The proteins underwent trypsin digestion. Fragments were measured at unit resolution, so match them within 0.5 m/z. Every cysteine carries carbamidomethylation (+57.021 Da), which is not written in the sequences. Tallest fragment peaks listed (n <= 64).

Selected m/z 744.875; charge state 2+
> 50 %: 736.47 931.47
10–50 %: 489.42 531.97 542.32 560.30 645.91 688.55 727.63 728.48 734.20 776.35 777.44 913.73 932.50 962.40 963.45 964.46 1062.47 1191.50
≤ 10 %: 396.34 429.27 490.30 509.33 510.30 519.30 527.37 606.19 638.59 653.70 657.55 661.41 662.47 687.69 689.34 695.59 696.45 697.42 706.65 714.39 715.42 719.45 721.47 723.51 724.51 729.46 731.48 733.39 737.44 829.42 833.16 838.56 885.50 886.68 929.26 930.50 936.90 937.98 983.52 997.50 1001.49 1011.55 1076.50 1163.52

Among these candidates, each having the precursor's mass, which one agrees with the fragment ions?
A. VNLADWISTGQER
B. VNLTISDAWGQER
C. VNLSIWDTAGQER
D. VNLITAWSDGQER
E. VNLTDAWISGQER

Option C: VNLSIWDTAGQER. Series b and y, matched ions: 3 for A, 3 for B, 9 for C, 4 for D and 5 for E.

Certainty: 99%
Annotation:
- 962.40: y8
- 776.35: y7
- 560.30: y5
- 542.32: y5-H2O
- 489.42: y4
- 696.45: b6-NH3
- 509.33: b5-H2O
- 983.52: b9-NH3
- 661.41: y6
- 527.37: b5
- 396.34: b4-H2O